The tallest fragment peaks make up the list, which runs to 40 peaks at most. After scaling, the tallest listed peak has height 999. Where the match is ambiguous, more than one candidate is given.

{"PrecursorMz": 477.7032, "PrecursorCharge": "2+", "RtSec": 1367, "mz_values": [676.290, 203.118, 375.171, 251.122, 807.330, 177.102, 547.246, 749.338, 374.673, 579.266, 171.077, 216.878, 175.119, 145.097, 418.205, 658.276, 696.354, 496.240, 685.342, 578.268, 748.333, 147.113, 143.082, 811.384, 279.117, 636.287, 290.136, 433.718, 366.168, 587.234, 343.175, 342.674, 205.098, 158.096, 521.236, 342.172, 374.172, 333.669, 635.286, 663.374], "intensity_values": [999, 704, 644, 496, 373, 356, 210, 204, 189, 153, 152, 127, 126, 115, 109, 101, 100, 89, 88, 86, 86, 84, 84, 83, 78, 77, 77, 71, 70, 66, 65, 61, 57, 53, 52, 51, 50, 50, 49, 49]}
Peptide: FMEENER
Certainty: 0.99
Molecular formula: C39H59N11O15S
Intensity explained: 37%
Backbone bonds with an ion: 5 of 6
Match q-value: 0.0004
Protein match: B-cell receptor-associated protein 29 (BCAP29, Q32KL9)
Protein positions: 151-157
Species: Bos taurus
Observed mass: 953.392 Da
Order not fixed by the main ion series: N5-E6
Identified fragments: y5 at 676.290; a2 at 251.122; y6 at 807.330; y4 at 547.246; y1 at 175.119; y3 at 418.205; y5-H2O at 658.276; b2 at 279.117

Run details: Biological source: Bos taurus. Recorded for this sample: material: testes parenchyma. The peptides come from proteins digested with trypsin. The instrument was Q Exactive, and the fragmentation method was HCD.